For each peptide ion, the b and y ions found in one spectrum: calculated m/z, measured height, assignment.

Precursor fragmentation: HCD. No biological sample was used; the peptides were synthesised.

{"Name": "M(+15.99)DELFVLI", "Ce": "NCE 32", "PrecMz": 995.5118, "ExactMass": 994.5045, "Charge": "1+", "ions": [
  {"mz": 245.186, "intensity": 6, "assignment": "y2"},
  {"mz": 263.070, "intensity": 60, "assignment": "b2"},
  {"mz": 392.112, "intensity": 100, "assignment": "b3"},
  {"mz": 505.196, "intensity": 58, "assignment": "b4"},
  {"mz": 652.265, "intensity": 17, "assignment": "b5"},
  {"mz": 751.333, "intensity": 5, "assignment": "b6"}
]}

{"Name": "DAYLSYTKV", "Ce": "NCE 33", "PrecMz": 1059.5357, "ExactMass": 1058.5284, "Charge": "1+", "ions": [
  {"mz": 187.071, "intensity": 11, "assignment": "b2"},
  {"mz": 246.181, "intensity": 35, "assignment": "y2"},
  {"mz": 347.229, "intensity": 23, "assignment": "y3"},
  {"mz": 350.135, "intensity": 100, "assignment": "b3"},
  {"mz": 463.219, "intensity": 26, "assignment": "b4"},
  {"mz": 510.292, "intensity": 17, "assignment": "y4"},
  {"mz": 550.251, "intensity": 18, "assignment": "b5"},
  {"mz": 597.324, "intensity": 20, "assignment": "y5"},
  {"mz": 710.408, "intensity": 7, "assignment": "y6"},
  {"mz": 713.314, "intensity": 2, "assignment": "b6"},
  {"mz": 814.362, "intensity": 4, "assignment": "b7"},
  {"mz": 873.472, "intensity": 3, "assignment": "y7"}
]}

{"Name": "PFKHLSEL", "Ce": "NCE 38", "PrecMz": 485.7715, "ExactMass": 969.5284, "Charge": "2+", "ions": [
  {"mz": 132.102, "intensity": 100, "assignment": "y1"},
  {"mz": 245.128, "intensity": 37, "assignment": "b2"},
  {"mz": 255.645, "intensity": 5, "assignment": "b4^2"},
  {"mz": 261.145, "intensity": 9, "assignment": "y2"},
  {"mz": 312.187, "intensity": 9, "assignment": "b5^2"},
  {"mz": 348.177, "intensity": 10, "assignment": "y3"},
  {"mz": 355.703, "intensity": 13, "assignment": "b6^2"},
  {"mz": 420.224, "intensity": 13, "assignment": "b7^2"},
  {"mz": 510.282, "intensity": 22, "assignment": "b4"},
  {"mz": 598.320, "intensity": 61, "assignment": "y5"},
  {"mz": 623.366, "intensity": 18, "assignment": "b5"},
  {"mz": 710.398, "intensity": 14, "assignment": "b6"},
  {"mz": 726.414, "intensity": 32, "assignment": "y6"},
  {"mz": 839.441, "intensity": 11, "assignment": "b7"},
  {"mz": 873.483, "intensity": 30, "assignment": "y7"}
]}

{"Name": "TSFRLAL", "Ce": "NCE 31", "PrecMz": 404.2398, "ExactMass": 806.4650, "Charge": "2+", "ions": [
  {"mz": 132.102, "intensity": 21, "assignment": "y1"},
  {"mz": 189.087, "intensity": 18, "assignment": "b2"},
  {"mz": 203.139, "intensity": 6, "assignment": "y2"},
  {"mz": 472.324, "intensity": 15, "assignment": "y4"},
  {"mz": 492.257, "intensity": 19, "assignment": "b4"},
  {"mz": 605.341, "intensity": 9, "assignment": "b5"},
  {"mz": 619.393, "intensity": 100, "assignment": "y5"},
  {"mz": 676.378, "intensity": 14, "assignment": "b6"},
  {"mz": 706.425, "intensity": 85, "assignment": "y6"}
]}

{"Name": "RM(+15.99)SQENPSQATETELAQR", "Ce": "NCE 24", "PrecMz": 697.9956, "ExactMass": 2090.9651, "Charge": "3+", "ions": [
  {"mz": 175.119, "intensity": 12, "assignment": "y1"},
  {"mz": 303.178, "intensity": 20, "assignment": "y2"},
  {"mz": 359.198, "intensity": 2, "assignment": "y6^2"},
  {"mz": 374.215, "intensity": 33, "assignment": "y3"},
  {"mz": 381.664, "intensity": 16, "assignment": "b6^2"},
  {"mz": 430.190, "intensity": 12, "assignment": "b7^2"},
  {"mz": 473.706, "intensity": 27, "assignment": "b8^2"},
  {"mz": 474.243, "intensity": 8, "assignment": "y8^2"},
  {"mz": 487.299, "intensity": 29, "assignment": "y4"},
  {"mz": 509.762, "intensity": 6, "assignment": "y9^2"},
  {"mz": 519.234, "intensity": 6, "assignment": "b4"},
  {"mz": 537.735, "intensity": 27, "assignment": "b9^2"},
  {"mz": 573.254, "intensity": 98, "assignment": "b10^2"},
  {"mz": 616.341, "intensity": 25, "assignment": "y5"},
  {"mz": 623.778, "intensity": 31, "assignment": "b11^2"},
  {"mz": 648.277, "intensity": 16, "assignment": "b5"},
  {"mz": 665.833, "intensity": 49, "assignment": "y12^2"},
  {"mz": 688.299, "intensity": 18, "assignment": "b12^2"},
  {"mz": 717.389, "intensity": 69, "assignment": "y6"},
  {"mz": 722.855, "intensity": 4, "assignment": "y13^2"},
  {"mz": 738.823, "intensity": 18, "assignment": "b13^2"},
  {"mz": 762.320, "intensity": 100, "assignment": "b6"},
  {"mz": 803.344, "intensity": 18, "assignment": "b14^2"},
  {"mz": 846.432, "intensity": 47, "assignment": "y7"},
  {"mz": 859.886, "intensity": 14, "assignment": "b15^2"},
  {"mz": 895.405, "intensity": 10, "assignment": "b16^2"},
  {"mz": 946.405, "intensity": 20, "assignment": "b8"},
  {"mz": 947.479, "intensity": 73, "assignment": "y8"},
  {"mz": 959.434, "intensity": 4, "assignment": "b17^2"},
  {"mz": 1018.516, "intensity": 61, "assignment": "y9"},
  {"mz": 1074.463, "intensity": 12, "assignment": "b9"},
  {"mz": 1145.500, "intensity": 14, "assignment": "b10"},
  {"mz": 1146.575, "intensity": 33, "assignment": "y10"},
  {"mz": 1233.607, "intensity": 4, "assignment": "y11"},
  {"mz": 1330.660, "intensity": 4, "assignment": "y12"}
]}

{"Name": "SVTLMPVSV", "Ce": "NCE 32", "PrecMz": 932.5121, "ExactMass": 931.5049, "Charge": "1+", "ions": [
  {"mz": 187.108, "intensity": 8, "assignment": "b2"},
  {"mz": 205.118, "intensity": 9, "assignment": "y2"},
  {"mz": 288.155, "intensity": 37, "assignment": "b3"},
  {"mz": 304.187, "intensity": 3, "assignment": "y3"},
  {"mz": 401.239, "intensity": 100, "assignment": "y4"},
  {"mz": 532.280, "intensity": 18, "assignment": "y5"},
  {"mz": 629.333, "intensity": 2, "assignment": "b6"}
]}

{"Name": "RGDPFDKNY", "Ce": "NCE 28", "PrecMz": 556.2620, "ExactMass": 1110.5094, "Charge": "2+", "ions": [
  {"mz": 182.081, "intensity": 11, "assignment": "y1"},
  {"mz": 296.124, "intensity": 33, "assignment": "y2"},
  {"mz": 329.157, "intensity": 100, "assignment": "b3"},
  {"mz": 408.704, "intensity": 7, "assignment": "b7^2"},
  {"mz": 424.219, "intensity": 11, "assignment": "y3"},
  {"mz": 426.210, "intensity": 4, "assignment": "b4"},
  {"mz": 465.725, "intensity": 63, "assignment": "b8^2"},
  {"mz": 539.246, "intensity": 11, "assignment": "y4"},
  {"mz": 573.278, "intensity": 30, "assignment": "b5"},
  {"mz": 688.305, "intensity": 59, "assignment": "b6"},
  {"mz": 783.367, "intensity": 22, "assignment": "y6"},
  {"mz": 816.400, "intensity": 56, "assignment": "b7"}
]}

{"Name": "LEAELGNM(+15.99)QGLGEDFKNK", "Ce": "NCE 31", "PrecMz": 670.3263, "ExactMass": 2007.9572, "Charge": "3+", "ions": [
  {"mz": 147.113, "intensity": 12, "assignment": "y1"},
  {"mz": 243.134, "intensity": 100, "assignment": "b2"},
  {"mz": 261.156, "intensity": 30, "assignment": "y2"},
  {"mz": 314.171, "intensity": 26, "assignment": "b3"},
  {"mz": 389.251, "intensity": 13, "assignment": "y3"},
  {"mz": 419.209, "intensity": 3, "assignment": "y7^2"},
  {"mz": 443.214, "intensity": 12, "assignment": "b4"},
  {"mz": 536.319, "intensity": 21, "assignment": "y4"},
  {"mz": 556.298, "intensity": 3, "assignment": "b5"},
  {"mz": 613.319, "intensity": 2, "assignment": "b6"},
  {"mz": 641.808, "intensity": 9, "assignment": "y11^2"},
  {"mz": 651.346, "intensity": 17, "assignment": "y5"},
  {"mz": 698.830, "intensity": 10, "assignment": "y12^2"},
  {"mz": 727.341, "intensity": 36, "assignment": "y13^2"},
  {"mz": 780.389, "intensity": 5, "assignment": "y6"},
  {"mz": 783.883, "intensity": 35, "assignment": "y14^2"},
  {"mz": 837.410, "intensity": 41, "assignment": "y7"},
  {"mz": 848.404, "intensity": 11, "assignment": "y15^2"},
  {"mz": 874.912, "intensity": 5, "assignment": "b16^2"},
  {"mz": 883.923, "intensity": 40, "assignment": "y16^2"},
  {"mz": 948.444, "intensity": 10, "assignment": "y17^2"},
  {"mz": 950.494, "intensity": 11, "assignment": "y8"},
  {"mz": 1007.516, "intensity": 32, "assignment": "y9"},
  {"mz": 1135.574, "intensity": 7, "assignment": "y10"},
  {"mz": 1282.610, "intensity": 2, "assignment": "y11"},
  {"mz": 1453.674, "intensity": 3, "assignment": "y13"}
]}

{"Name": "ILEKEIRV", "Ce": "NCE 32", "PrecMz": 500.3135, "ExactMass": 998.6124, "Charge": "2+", "ions": [
  {"mz": 118.086, "intensity": 2, "assignment": "y1"},
  {"mz": 227.175, "intensity": 27, "assignment": "b2"},
  {"mz": 274.187, "intensity": 4, "assignment": "y2"},
  {"mz": 322.708, "intensity": 9, "assignment": "y5^2"},
  {"mz": 356.218, "intensity": 3, "assignment": "b3"},
  {"mz": 387.229, "intensity": 10, "assignment": "y6^2"},
  {"mz": 387.271, "intensity": 18, "assignment": "y3"},
  {"mz": 441.774, "intensity": 4, "assignment": "b7^2"},
  {"mz": 443.771, "intensity": 48, "assignment": "y7^2"},
  {"mz": 516.314, "intensity": 26, "assignment": "y4"},
  {"mz": 613.356, "intensity": 4, "assignment": "b5"},
  {"mz": 644.409, "intensity": 47, "assignment": "y5"},
  {"mz": 773.452, "intensity": 100, "assignment": "y6"},
  {"mz": 886.536, "intensity": 29, "assignment": "y7"}
]}

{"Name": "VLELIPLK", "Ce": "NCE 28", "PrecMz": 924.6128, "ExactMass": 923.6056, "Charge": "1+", "ions": [
  {"mz": 147.113, "intensity": 5, "assignment": "y1"},
  {"mz": 213.160, "intensity": 8, "assignment": "b2"},
  {"mz": 260.197, "intensity": 2, "assignment": "y2"},
  {"mz": 342.202, "intensity": 28, "assignment": "b3"},
  {"mz": 357.250, "intensity": 100, "assignment": "y3"},
  {"mz": 455.286, "intensity": 51, "assignment": "b4"},
  {"mz": 470.334, "intensity": 8, "assignment": "y4"},
  {"mz": 568.370, "intensity": 12, "assignment": "b5"},
  {"mz": 583.418, "intensity": 4, "assignment": "y5"},
  {"mz": 665.423, "intensity": 3, "assignment": "b6"},
  {"mz": 712.460, "intensity": 2, "assignment": "y6"}
]}

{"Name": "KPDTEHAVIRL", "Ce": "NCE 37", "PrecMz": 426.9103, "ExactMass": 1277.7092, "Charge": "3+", "ions": [
  {"mz": 132.102, "intensity": 3, "assignment": "y1"},
  {"mz": 226.155, "intensity": 3, "assignment": "b2"},
  {"mz": 288.203, "intensity": 19, "assignment": "y2"},
  {"mz": 341.182, "intensity": 3, "assignment": "b3"},
  {"mz": 354.669, "intensity": 8, "assignment": "b6^2"},
  {"mz": 354.729, "intensity": 35, "assignment": "y6^2"},
  {"mz": 401.287, "intensity": 23, "assignment": "y3"},
  {"mz": 419.251, "intensity": 2, "assignment": "y7^2"},
  {"mz": 442.230, "intensity": 2, "assignment": "b4"},
  {"mz": 469.775, "intensity": 10, "assignment": "y8^2"},
  {"mz": 500.355, "intensity": 52, "assignment": "y4"},
  {"mz": 527.288, "intensity": 18, "assignment": "y9^2"},
  {"mz": 571.272, "intensity": 18, "assignment": "b5"},
  {"mz": 571.393, "intensity": 100, "assignment": "y5"},
  {"mz": 575.814, "intensity": 20, "assignment": "y10^2"},
  {"mz": 708.331, "intensity": 3, "assignment": "b6"},
  {"mz": 708.452, "intensity": 61, "assignment": "y6"},
  {"mz": 837.494, "intensity": 19, "assignment": "y7"},
  {"mz": 938.542, "intensity": 22, "assignment": "y8"},
  {"mz": 1053.569, "intensity": 25, "assignment": "y9"}
]}